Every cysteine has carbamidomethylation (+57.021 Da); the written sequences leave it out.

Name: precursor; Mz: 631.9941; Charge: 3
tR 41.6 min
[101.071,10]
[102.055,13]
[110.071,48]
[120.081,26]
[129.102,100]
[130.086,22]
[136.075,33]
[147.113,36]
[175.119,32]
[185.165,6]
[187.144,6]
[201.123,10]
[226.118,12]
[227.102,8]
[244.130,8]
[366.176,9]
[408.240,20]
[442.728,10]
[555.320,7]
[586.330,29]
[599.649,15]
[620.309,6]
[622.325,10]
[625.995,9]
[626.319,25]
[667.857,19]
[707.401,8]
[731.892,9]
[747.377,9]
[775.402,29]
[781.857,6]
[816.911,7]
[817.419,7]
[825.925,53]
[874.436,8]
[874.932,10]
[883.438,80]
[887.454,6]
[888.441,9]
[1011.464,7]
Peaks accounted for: 101.071 -> imm. Q; 102.055 -> imm. E; 136.075 -> imm. Y; 175.119 -> y1; 226.118 -> b2-H2O; 227.102 -> b2-NH3; 244.130 -> b2; 408.240 -> y6^2; 586.330 -> y9^2; 625.995 -> precursor-H2O^3; 626.319 -> precursor-NH3^3; 667.857 -> y10^2; 731.892 -> y11^2; 775.402 -> y12^2; 817.419 -> y13-NH3^2; 825.925 -> y13^2; 874.436 -> y14-H2O^2; 874.932 -> y14-NH3^2; 883.438 -> y14^2
Ranking: {"KDTSQYNLEIRELER": "99%"}
Chemical formula: C80H132N24O29
Theoretical neutral mass: 1892.9592 Da
Explained intensity: 53%
Cleavages seen: 8 of 14
Organism: Homo sapiens
Precursor neutral mass: 1892.960 Da
Residues whose order the peaks leave open: N7-E9, I10-E14

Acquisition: The sample originates from Homo sapiens. Cleavage enzyme: trypsin. MS2 fragmentation method: HCD.